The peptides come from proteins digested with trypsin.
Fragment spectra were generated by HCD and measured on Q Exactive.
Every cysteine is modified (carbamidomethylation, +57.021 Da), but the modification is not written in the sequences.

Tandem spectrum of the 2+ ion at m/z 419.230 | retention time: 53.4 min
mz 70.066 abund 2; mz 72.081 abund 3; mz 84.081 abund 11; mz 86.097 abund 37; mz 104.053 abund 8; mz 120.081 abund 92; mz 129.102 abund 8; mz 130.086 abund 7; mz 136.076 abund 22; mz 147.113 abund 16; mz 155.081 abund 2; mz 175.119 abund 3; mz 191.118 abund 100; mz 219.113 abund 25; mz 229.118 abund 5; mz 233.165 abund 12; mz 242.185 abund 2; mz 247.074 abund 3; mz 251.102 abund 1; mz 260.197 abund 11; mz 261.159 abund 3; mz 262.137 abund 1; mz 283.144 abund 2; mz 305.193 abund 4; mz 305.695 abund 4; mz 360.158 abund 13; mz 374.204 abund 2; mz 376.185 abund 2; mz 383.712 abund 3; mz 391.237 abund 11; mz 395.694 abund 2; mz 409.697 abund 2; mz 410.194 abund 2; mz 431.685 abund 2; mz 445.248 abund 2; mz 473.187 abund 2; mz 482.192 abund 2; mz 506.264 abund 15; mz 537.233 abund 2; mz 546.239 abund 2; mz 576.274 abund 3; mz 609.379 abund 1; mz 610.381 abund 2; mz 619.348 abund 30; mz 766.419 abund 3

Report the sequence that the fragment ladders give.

The precursor at m/z 419.230, charge 2+, has a neutral mass of 836.445 Da.

Reading the y ions from the C-terminus, with water plus a proton (19.018) as the start:
y1 147.113: +128.095 = K
y2 260.197: +113.084 = L/I
y3 391.237: +131.040 = M
y4 506.264: +115.027 = D
y5 619.348: +113.084 = L/I
y6 766.419: +147.071 = F
Intact peptide (MH+) less the final y ion: 71.03 = A

For the matched peptide, AFLDMLK, the calculated mass is 836.447 Da. The ladders do not distinguish L from I.

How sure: 0.99
Fragment matches: immonium K-17 at 84.081, immonium L/I at 86.097, immonium M at 104.053, immonium F at 120.081, y1-18 at 129.102, y1-17 at 130.086, y1 at 147.113, a2 at 191.118, b2 at 219.113, int. LD at 229.118, int. FL-28 at 233.165, y2-18 at 242.185, int. DM at 247.074, y2 at 260.197, int. FL at 261.159, int. LDM at 360.158, int. FLD at 376.185, y6^2+ at 383.712, y3 at 391.237, y4 at 506.264, y5 at 619.348, y6 at 766.419